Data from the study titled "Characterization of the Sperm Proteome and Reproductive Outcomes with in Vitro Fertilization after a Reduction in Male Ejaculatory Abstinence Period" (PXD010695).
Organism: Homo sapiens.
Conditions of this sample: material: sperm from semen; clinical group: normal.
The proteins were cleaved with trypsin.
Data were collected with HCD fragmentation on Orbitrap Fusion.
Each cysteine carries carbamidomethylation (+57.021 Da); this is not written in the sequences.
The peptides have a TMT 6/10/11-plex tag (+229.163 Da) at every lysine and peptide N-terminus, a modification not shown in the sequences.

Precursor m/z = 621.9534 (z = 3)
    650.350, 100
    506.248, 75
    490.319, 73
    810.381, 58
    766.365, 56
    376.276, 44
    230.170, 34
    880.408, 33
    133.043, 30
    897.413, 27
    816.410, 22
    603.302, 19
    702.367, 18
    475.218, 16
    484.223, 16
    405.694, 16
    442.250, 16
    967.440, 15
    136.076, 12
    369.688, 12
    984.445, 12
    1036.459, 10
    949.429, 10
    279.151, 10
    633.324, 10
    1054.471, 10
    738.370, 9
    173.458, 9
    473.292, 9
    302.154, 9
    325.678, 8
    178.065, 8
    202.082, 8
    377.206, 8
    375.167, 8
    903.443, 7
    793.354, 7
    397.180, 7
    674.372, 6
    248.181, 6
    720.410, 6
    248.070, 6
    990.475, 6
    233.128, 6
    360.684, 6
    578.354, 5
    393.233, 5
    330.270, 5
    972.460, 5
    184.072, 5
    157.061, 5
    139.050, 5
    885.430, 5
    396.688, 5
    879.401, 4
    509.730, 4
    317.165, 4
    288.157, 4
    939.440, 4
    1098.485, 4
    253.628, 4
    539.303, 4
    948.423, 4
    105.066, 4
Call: M(ox)EPYNSSCCNK (99%)
PTMs: oxidation on M1
Theoretical neutral mass: 1862.8367 Da
Error: +0.9 ppm
Cleavages seen: 10 of 10
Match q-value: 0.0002
Source protein: Sperm microtubule inner protein 6 (SPMIP6, Q8NCR6)
Position in protein: 112-122
Species: Homo sapiens
Residues the ladder does not order: none
Explained peaks:
133.043 → imm(C(cam))
136.076 → imm(Y)
184.072 → NS-H2O internal
202.082 → NS internal
230.170 → tag ion
248.070 → SC internal
317.165 → y3-NH3++
325.678 → y3++
375.167 → PYN internal
376.276 → y1
377.206 → b1
397.180 → y4-NH3++
405.694 → y4++
442.250 → b2-CH4SO
473.292 → y2-NH3
490.319 → y2
506.248 → b2
539.303 → b3-CH4SO
603.302 → b3
633.324 → y3-NH3
650.350 → y3
702.367 → b4-CH4SO
738.370 → a4
766.365 → b4
793.354 → y4-NH3
810.381 → y4
816.410 → b5-CH4SO
879.401 → y5-H2O
880.408 → b5
897.413 → y5
903.443 → b6-CH4SO
939.440 → a6
949.429 → b6-H2O
967.440 → b6
984.445 → y6
990.475 → b7-CH4SO
1036.459 → b7-H2O
1054.471 → b7
1098.485 → y7